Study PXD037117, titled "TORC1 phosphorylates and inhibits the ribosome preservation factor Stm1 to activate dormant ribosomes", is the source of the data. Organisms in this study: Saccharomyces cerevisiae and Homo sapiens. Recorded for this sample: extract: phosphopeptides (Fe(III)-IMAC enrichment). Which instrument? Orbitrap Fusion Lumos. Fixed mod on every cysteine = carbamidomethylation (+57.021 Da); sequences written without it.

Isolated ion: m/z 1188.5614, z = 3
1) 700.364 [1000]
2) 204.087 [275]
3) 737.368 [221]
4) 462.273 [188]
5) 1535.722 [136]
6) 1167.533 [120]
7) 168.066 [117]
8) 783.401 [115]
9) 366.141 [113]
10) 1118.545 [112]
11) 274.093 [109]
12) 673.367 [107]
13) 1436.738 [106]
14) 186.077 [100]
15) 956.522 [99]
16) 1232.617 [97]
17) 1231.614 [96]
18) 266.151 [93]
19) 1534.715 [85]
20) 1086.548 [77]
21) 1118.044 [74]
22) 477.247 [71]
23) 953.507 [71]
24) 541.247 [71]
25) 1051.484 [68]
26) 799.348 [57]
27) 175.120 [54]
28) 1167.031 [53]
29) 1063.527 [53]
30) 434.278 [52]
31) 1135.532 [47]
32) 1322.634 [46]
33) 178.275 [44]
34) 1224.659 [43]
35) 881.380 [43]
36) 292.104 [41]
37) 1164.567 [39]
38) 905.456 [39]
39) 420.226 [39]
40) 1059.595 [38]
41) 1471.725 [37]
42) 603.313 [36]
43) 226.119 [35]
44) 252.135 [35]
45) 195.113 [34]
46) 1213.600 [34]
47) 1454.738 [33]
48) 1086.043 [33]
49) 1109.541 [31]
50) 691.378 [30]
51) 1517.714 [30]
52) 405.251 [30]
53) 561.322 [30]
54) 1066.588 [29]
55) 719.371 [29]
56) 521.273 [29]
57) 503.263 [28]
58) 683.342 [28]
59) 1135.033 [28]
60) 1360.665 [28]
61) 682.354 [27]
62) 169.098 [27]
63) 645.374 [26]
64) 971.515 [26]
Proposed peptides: unknown
Measured neutral mass: 3562.662 Da